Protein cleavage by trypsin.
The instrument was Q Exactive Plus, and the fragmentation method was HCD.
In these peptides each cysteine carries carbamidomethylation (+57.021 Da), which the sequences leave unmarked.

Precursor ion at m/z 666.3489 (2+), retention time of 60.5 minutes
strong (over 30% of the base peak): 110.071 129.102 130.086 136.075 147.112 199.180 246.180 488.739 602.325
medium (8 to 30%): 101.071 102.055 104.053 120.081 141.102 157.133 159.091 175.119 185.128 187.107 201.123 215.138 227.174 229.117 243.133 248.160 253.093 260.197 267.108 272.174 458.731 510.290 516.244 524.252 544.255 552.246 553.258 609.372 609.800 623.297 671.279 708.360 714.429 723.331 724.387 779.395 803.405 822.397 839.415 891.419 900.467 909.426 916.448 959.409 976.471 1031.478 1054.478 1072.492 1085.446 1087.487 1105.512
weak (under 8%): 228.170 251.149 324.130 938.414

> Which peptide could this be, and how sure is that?
ILEHDDVSYLK, 0.99

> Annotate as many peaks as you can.
147.112,y1
260.197,y2
510.290,y4
724.387,y6
839.415,y7
976.471,y8
488.739,y8(2+)
1105.512,y9
553.258,y9(2+)
609.800,y10(2+)
227.174,b2
723.331,b6
822.397,b7
909.426,b8
1072.492,b9
129.102,y1-H2O
130.086,y1-NH3
544.255,y9-H2O(2+)
891.419,b8-H2O
1054.478,b9-H2O
199.180,a2
187.107,internal VS
215.138,internal LE-CO
243.133,internal LE
253.093,internal HD
267.108,internal EH
102.055,immonium E
110.071,immonium H
136.075,immonium Y

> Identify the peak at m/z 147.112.
m/z 147.112 is assigned as y1, that is, the last residue (K), charge 1+.

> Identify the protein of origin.
Ganglioside-induced differentiation-associated protein 1-like 1 (Gdap1l1, Q8VE33), residues 221 to 231.

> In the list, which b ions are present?
b2, b6, b7, b8 and b9.

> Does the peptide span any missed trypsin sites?
No, none.